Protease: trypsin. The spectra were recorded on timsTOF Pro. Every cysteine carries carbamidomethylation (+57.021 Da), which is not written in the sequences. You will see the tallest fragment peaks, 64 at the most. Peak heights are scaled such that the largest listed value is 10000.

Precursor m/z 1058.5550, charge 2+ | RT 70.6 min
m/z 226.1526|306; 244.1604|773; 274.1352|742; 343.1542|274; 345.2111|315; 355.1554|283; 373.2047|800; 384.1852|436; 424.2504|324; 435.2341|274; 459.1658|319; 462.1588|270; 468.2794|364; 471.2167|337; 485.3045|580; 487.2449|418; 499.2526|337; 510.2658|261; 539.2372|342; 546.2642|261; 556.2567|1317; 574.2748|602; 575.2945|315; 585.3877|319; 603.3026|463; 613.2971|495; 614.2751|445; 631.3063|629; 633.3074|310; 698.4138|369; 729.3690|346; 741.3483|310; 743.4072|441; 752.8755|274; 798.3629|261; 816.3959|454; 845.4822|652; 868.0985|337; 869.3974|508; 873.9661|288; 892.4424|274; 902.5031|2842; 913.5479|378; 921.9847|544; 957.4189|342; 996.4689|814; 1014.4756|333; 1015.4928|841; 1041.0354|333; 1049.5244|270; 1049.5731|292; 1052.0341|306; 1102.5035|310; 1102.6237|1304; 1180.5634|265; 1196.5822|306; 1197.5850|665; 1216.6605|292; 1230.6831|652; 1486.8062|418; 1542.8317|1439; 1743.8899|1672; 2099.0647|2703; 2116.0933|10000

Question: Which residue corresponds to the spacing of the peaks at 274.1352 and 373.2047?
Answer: The gap equals 99.0695 and corresponds to valine (V), which has a residue mass of 99.0684.

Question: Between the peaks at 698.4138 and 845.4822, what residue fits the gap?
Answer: The difference is 147.0684, which corresponds to phenylalanine (F), residue mass 147.0684.

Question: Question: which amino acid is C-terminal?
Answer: Lysine, written K.

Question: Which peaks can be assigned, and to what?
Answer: y2 +PK at 244.1604, y4 +QI at 485.3045, y6 +NV at 698.4138, y7 +F at 845.4822, y8 +G at 902.5031, y10 +SI at 1102.6237, y11 +Q at 1230.6831, y14^2+ +PSA at 743.4072, y15 +G at 1542.8317, y17 +NS at 1743.8899, y18^2+ +V at 921.9847, b3 +SSV at 274.1352, b4 +V at 373.2047, b5 +N at 487.2449, b6 +S at 574.2748, b7 +G at 631.3063, b11 at 1014.4756, y2-H2O at 226.1526, y4-NH3 at 468.2794, b7-H2O at 613.2971, b7-NH3 at 614.2751, b9-NH3 at 798.3629, b10-NH3 at 869.3974, b11-H2O at 996.4689, b13-H2O at 1196.5822, b13-NH3 at 1197.5850, a4 at 345.2111, a7 at 603.3026, precursor-H2O^2+ at 1049.5244, precursor at 2116.0933, PSAQ internal at 384.1852, PSAQS internal at 471.2167

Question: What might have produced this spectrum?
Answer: SSVVNSGPSAQSIGFNVQIPK (very strong)

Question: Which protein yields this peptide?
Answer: Inter-alpha-trypsin inhibitor heavy chain H2-like isoform X1 (LOC113048235, A0A6P6K1H3, Carassius auratus), residues 86 to 106; the same sequence is also encoded elsewhere (other genes: 7).

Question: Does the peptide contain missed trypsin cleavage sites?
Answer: None were missed.